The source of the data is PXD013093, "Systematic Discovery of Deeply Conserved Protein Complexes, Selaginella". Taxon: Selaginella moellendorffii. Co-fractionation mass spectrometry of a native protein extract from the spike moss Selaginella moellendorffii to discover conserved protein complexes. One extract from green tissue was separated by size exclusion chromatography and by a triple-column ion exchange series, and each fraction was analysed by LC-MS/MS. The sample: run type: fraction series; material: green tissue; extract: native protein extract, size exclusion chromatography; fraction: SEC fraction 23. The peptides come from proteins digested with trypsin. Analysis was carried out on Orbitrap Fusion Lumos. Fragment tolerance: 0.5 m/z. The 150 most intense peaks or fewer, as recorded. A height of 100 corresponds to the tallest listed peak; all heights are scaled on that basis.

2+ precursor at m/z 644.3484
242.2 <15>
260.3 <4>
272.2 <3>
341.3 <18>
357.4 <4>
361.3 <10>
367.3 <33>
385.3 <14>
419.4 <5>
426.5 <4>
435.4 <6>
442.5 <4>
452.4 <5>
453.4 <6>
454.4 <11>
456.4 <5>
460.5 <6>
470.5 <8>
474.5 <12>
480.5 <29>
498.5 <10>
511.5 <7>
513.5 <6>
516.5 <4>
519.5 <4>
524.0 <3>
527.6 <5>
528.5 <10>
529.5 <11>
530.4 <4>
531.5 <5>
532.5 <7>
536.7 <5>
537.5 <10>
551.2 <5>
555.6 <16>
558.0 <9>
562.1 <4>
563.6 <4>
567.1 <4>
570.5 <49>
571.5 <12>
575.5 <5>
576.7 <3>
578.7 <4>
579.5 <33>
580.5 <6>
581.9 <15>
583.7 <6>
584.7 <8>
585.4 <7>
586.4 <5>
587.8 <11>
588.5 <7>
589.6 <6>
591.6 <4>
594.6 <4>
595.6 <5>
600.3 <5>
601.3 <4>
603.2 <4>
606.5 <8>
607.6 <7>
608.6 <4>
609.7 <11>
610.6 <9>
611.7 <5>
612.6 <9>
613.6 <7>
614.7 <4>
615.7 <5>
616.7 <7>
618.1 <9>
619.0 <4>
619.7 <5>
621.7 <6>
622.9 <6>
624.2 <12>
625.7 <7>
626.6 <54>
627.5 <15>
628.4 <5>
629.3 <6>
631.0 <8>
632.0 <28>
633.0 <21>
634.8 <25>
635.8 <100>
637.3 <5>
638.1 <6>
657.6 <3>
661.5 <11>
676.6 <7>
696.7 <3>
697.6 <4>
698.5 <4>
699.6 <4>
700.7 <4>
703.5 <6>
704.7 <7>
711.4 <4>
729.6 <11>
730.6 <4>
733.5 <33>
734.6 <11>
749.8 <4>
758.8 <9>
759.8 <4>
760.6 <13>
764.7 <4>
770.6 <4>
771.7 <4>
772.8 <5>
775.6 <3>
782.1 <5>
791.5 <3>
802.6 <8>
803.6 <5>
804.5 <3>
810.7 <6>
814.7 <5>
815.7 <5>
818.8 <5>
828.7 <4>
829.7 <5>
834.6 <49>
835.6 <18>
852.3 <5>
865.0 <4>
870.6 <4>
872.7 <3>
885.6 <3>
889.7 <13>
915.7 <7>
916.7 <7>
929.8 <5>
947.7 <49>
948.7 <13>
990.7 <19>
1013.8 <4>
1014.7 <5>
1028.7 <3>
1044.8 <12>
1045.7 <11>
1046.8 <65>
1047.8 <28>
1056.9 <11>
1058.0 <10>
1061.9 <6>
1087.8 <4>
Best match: IQVLTGSEGEVR - confident, 99%
PTMs: none
Molecular formula: C54H94N16O20
Explained intensity: 36%
Cleavages seen: 9 of 11
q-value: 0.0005
Neutral mass: 1286.682 Da
Assigned peaks: y4 460.5, y6 676.6, y7 733.5, y7(2+) 367.3, y8 834.6, y9 947.7, y9(2+) 474.5, y10 1046.8, b2 242.2, b3 341.3, b4 454.4, b5 555.6, b6 612.6, b7 699.6, b8 828.7, b9 885.6, b10 1014.7, y3-18 385.3, y10-18 1028.7, b5-18 537.5, a4 426.5, a5 527.6, parent-18(2+) 635.8, y7 isotope 734.6, y8 isotope 835.6, y9 isotope 948.7, y10 isotope 1047.8